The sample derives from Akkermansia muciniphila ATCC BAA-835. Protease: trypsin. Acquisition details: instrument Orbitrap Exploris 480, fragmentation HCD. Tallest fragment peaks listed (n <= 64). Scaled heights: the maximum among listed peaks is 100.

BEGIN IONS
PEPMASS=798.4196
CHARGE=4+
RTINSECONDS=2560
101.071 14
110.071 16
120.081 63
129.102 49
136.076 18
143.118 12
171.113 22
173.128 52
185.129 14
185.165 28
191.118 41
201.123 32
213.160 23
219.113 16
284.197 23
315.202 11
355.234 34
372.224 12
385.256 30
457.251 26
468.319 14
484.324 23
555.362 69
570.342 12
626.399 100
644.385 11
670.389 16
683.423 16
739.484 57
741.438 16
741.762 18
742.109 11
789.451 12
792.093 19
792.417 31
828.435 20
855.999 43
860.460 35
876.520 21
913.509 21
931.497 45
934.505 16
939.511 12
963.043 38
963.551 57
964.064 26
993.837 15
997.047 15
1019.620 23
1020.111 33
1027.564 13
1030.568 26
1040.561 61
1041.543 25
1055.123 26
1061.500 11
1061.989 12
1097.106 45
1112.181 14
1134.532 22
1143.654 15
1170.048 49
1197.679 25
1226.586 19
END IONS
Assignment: IVEYGEADKVFSSPSHEYTQALLAAVPRL
Estimated probability: 90%
Modifications: none | Chemical formula: C145H224N36O45 | Calculated monoisotopic mass: 3189.6346 Da | Mass error: +4.6 ppm | Intensity explained: 34% | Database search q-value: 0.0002 | Protein match: ABC transporter related (Amuc_0672, B2UPX4) | Taxon: Akkermansia muciniphila
Peak annotations: imm(Q) 101.071, imm(H) 110.071, imm(F) 120.081, imm(Y) 136.076, a2 185.165, b2 213.160, internal LAAV 355.234, y3 385.256, y4 484.324, y5 555.362, y6 626.399, y7 739.484, b19-H2O++ 1061.500, b19-NH3++ 1061.989, b20++ 1134.532, b21++ 1170.048, b22++ 1226.586